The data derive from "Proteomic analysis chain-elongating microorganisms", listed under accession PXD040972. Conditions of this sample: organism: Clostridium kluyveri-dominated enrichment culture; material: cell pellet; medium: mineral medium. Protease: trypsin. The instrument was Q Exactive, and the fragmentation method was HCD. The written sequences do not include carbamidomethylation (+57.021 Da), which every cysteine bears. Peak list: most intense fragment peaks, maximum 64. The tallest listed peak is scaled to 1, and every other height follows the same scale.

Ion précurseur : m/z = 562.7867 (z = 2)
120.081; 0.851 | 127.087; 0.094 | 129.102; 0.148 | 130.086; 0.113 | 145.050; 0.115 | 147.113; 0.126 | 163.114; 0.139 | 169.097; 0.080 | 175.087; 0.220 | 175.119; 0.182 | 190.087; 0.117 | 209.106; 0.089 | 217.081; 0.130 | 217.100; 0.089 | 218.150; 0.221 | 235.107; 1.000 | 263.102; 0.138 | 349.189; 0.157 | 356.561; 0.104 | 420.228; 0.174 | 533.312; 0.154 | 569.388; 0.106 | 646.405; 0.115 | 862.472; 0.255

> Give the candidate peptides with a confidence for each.
DFSELIAMAK (near certain)

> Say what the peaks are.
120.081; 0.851 immonium F | 127.087; 0.094 none | 129.102; 0.148 y1-H2O | 130.086; 0.113 y1-NH3 | 145.050; 0.115 none | 147.113; 0.126 y1 | 163.114; 0.139 none | 169.097; 0.080 none | 175.087; 0.220 none | 175.119; 0.182 none | 190.087; 0.117 none | 209.106; 0.089 none | 217.081; 0.130 int SE | 217.100; 0.089 none | 218.150; 0.221 y2 | 235.107; 1.000 a2 | 263.102; 0.138 b2 | 349.189; 0.157 y3 | 356.561; 0.104 none | 420.228; 0.174 y4 | 533.312; 0.154 y5 | 569.388; 0.106 none | 646.405; 0.115 none | 862.472; 0.255 y8

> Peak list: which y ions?
y1, y2, y3, y4, y5 and y8.

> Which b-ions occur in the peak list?
b2.